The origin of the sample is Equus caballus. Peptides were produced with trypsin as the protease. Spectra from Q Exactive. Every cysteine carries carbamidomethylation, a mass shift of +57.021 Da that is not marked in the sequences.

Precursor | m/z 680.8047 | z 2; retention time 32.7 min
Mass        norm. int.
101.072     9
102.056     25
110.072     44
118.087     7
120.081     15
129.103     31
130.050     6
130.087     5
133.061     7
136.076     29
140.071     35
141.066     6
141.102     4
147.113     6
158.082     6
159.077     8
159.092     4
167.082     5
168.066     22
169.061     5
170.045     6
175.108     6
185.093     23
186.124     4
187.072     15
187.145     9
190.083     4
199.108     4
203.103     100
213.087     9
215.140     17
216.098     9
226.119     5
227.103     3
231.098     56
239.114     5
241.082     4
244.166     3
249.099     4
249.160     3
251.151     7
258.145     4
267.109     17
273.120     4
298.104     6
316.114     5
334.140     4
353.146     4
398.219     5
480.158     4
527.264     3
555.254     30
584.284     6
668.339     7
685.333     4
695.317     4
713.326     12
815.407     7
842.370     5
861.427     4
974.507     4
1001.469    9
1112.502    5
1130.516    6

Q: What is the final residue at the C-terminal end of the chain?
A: That is valine (V).

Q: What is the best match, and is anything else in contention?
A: TEEGEFLHEGGGV
Certainty: almost certain

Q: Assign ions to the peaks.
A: {"imm. E": 102.056, "imm. H": 110.072, "y1": 118.087, "imm. F": 120.081, "int(EG-CO)": 159.077, "int(EG-H2O)": 169.061, "y2": 175.108, "int(EG)": 187.072, "a2": 203.103, "b2-H2O": 213.087, "b2": 231.098, "int(HE-CO)": 239.114, "int(HE-H2O)": 249.099, "int(LH)": 251.151, "int(HE)": 267.109, "int(EEG-H2O)": 298.104, "int(EEG)": 316.114, "int(GEF)": 334.140, "int(FLH)": 398.219, "int(EFLH)": 527.264, "y6": 555.254, "y7": 668.339, "y8": 815.407, "y10": 1001.469, "y11-H2O": 1112.502, "y11": 1130.516}

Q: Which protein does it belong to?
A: Fibrinogen alpha chain (FGA, P14452), residues 1 to 13.

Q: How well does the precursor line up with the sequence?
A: The m/z calculates to 680.8044, so the error is +0.4 ppm.

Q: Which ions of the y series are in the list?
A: y1, y2, y6, y7, y8, y10 and y11.